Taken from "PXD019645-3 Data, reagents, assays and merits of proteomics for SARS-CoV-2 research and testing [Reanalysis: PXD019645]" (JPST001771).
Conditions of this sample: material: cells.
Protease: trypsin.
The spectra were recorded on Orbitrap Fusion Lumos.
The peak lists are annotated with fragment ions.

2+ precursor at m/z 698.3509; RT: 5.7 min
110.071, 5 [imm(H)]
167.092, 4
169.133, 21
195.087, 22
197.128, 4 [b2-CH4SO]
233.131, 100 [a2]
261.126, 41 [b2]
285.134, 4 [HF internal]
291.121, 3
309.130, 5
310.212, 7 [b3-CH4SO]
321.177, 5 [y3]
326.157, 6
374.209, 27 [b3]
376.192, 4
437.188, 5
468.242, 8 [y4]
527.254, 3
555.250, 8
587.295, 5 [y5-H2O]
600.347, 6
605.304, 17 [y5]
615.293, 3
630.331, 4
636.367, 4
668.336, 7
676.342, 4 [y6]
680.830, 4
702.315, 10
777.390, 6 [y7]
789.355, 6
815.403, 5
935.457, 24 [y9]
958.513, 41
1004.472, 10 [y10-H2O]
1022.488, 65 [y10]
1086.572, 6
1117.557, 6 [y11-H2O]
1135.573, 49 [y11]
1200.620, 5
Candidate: M(+15.99)IISGTTAHFSSK (99%)
Mods: oxidation on M1; Molecular formula: C60H98N16O20S; Theoretical neutral mass: 1394.6864 Da; Error: +0.6 ppm; Intensity explained: 68%; Bond coverage: 8 of 12; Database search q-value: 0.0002; Precursor neutral mass: 1394.687 Da